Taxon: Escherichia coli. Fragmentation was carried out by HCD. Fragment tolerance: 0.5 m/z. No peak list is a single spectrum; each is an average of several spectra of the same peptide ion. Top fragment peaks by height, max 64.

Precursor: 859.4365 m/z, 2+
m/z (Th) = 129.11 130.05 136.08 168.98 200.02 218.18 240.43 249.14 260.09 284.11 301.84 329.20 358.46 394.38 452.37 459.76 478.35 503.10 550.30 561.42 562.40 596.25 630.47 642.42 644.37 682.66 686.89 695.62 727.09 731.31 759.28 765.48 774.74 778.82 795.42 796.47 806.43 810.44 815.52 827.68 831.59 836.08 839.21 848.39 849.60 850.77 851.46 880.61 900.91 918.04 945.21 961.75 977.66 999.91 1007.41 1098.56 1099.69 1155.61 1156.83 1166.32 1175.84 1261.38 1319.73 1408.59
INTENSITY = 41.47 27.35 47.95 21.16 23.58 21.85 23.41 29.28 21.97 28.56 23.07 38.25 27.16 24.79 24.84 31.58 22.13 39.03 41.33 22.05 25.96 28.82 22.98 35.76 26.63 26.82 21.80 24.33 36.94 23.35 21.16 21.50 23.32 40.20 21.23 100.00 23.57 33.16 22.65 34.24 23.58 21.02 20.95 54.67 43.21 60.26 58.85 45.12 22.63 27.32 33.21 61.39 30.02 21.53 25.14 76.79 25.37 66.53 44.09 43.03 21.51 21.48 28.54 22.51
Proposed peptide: VNDAYGHLFGDQLLR (highly likely)
PTMs: none
Molecular formula: C77H116N22O23
Monoisotopic mass: 1716.8584 Da
Matched intensity: 25%
Backbone bonds with an ion: 6 of 14
Residues whose order the peaks leave open: V1-D3, A4-Y5, F9-G10, D11-R15
What each peak is: 136.08 (immonium Y); 329.20 (b3); 550.30 (y9 2+); 644.37 (y5); 695.62 (y12 2+); 848.39 (y7); 850.77 (p-H2O 2+); 961.75 (y8); 1098.56 (y9); 1099.69 (y9 isotope); 1155.61 (y10)